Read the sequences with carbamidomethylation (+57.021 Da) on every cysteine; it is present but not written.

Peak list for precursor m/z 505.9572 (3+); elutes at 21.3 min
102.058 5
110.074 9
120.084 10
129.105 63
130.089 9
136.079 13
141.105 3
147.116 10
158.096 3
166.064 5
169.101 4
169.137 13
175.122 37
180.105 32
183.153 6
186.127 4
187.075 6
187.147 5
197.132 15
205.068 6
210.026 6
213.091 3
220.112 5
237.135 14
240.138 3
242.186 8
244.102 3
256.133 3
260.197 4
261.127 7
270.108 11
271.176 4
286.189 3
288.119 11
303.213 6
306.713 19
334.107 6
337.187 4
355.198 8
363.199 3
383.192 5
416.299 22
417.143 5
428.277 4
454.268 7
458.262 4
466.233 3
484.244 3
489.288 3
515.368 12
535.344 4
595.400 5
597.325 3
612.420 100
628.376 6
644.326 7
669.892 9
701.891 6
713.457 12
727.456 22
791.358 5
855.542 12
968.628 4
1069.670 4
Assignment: IM(ox)GETLKDPVIKR, probability 99%
Precursor error: +0.5 ppm | Share of listed intensity explained: 52% | Backbone bonds with an ion: 11 of 12 | From protein: Dynein axonemal heavy chain 10 (DNAH10, Q8IVF4) | Residues: 1517-1529 | Species: Homo sapiens | Measured neutral mass: 1514.850 Da
Interpreted peaks: 175.12: y_1 +R; 303.21: y_2 +K; 416.30: y_3 +I; 515.37: y_4 +V; 612.42: y_5 +P; 306.71: y_5++; 727.46: y_6 +D; 855.54: y_7 +K; 428.28: y_7++; 968.63: y_8 +L; 1069.67: y_9 +T; 535.34: y_9++; 628.38: y_11++ +GE; 701.89: y_12++ +M(ox); 261.13: b_2 +IM(ox); 286.19: y_2-NH3; 595.40: y_5-NH3; 669.89: y_12-CH4SO++; 383.19: b_4-CH4SO; 484.24: b_5-CH4SO; 597.33: b_6-CH4SO; 242.19: internal-LK; 270.11: internal-GET-H2O; 288.12: internal-GET; 334.11: internal-M(ox)GE; 454.27: internal-LKDP; 458.26: internal-TLKD

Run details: Derived from Homo sapiens. The sample: material: ejaculated spermatozoa. Proteins were subjected to digestion with trypsin. The fragments were produced by HCD.